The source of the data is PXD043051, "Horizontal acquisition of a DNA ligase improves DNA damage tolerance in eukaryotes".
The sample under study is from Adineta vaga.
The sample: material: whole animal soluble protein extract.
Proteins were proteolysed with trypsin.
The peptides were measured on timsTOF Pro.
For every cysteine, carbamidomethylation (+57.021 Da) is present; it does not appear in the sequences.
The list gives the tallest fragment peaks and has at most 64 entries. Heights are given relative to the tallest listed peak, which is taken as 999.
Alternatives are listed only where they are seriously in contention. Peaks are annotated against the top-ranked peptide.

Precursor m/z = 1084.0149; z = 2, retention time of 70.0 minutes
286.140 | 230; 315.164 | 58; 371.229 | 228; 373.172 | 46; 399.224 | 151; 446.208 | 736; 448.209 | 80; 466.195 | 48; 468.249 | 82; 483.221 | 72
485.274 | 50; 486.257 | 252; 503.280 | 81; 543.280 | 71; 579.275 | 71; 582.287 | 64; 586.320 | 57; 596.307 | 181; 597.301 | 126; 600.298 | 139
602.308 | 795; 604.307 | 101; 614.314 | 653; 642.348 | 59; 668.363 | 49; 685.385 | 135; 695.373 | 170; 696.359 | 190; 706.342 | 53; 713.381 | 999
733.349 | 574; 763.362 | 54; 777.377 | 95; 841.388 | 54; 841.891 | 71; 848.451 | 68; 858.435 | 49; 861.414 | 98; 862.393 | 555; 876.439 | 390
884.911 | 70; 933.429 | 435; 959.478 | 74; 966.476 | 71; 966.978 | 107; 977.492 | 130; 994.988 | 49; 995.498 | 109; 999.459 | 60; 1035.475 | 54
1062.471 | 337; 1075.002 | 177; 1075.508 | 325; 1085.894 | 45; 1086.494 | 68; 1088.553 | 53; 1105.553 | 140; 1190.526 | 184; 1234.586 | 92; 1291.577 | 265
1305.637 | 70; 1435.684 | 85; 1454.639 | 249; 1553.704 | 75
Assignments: b3 at 286.140, internal-SQV at 315.164, a4 at 371.229, b4 at 399.224, y4 at 446.208, b5-18 at 468.249, b5 at 486.257, a6 at 586.320, b6-18 at 596.307, y5 at 602.308, b6 at 614.314, a7 at 685.385, b7-18 at 695.373, b7-17 at 696.359, b7 at 713.381, y6 at 733.349, y14^2 at 841.388, y14^2 13C at 841.891, a8 at 848.451, b8-18 at 858.435, b15^2 at 861.414, y7 at 862.393, b8 at 876.439, y15^2 at 884.911, y8 at 933.429, b9-18 at 959.478, b17^2 at 966.476, b17^2 13C at 966.978, b9 at 977.492, b18^2 at 994.988, b18^2 13C at 995.498, y9 at 1062.471, precursor-18^2 at 1075.002, precursor-17^2 at 1075.508, b10 at 1105.553, y10 at 1190.526, b11 at 1234.586, y11 at 1291.577, b12 at 1305.637, y12 at 1454.639, y13 at 1553.704
Sequence: VADISQVYTQEAEMRPLGC [99%]
Mods: only the fixed ones | Elemental formula: C91H147N25O32S2 | Error: +3.1 ppm | Share of listed intensity explained: 86% | Precursor neutral mass: 2166.015 Da | Peptide ends: one end was not made by the enzyme